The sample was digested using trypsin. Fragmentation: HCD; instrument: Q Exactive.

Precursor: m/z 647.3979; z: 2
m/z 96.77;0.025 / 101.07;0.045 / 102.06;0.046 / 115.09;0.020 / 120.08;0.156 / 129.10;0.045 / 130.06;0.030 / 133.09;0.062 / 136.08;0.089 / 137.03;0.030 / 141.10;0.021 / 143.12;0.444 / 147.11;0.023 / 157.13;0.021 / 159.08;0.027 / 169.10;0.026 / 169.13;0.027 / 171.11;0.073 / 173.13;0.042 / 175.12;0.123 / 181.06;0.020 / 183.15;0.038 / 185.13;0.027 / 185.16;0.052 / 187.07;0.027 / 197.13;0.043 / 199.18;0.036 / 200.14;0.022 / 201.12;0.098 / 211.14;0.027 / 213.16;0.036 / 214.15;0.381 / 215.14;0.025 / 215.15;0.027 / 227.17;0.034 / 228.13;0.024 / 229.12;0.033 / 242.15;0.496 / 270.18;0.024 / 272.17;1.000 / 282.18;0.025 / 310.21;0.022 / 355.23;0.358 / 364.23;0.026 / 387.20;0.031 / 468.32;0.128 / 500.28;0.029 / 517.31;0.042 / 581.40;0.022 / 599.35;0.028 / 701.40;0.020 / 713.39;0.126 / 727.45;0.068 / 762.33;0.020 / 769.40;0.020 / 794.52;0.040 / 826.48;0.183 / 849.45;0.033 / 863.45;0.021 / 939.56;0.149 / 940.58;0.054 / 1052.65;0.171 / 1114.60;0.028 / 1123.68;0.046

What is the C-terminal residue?
Arginine (R)

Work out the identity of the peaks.
y1 175.12, y2 272.17, y3 387.20, y4 500.28, y5 599.35, y6 713.39, y7 826.48, y8 939.56, y9 1052.65, y10 1123.68, b1 171.11, b2 242.15, b3 355.23, b4 468.32, b5 581.40, a1 143.12, a2 214.15, internal-AL-28 157.13, internal-AL 185.13, internal-VI-28 185.16, internal-LL-28 199.18, internal-LN-28 200.14, internal-ID-28 201.12, internal-VI 213.16, internal-LL 227.17, internal-LN 228.13, internal-ID 229.12

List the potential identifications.
(cam)-LALLLNVIDPR
Reliability: strong, 90%

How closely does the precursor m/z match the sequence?
Calc. m/z 647.3981, error -0.3 ppm.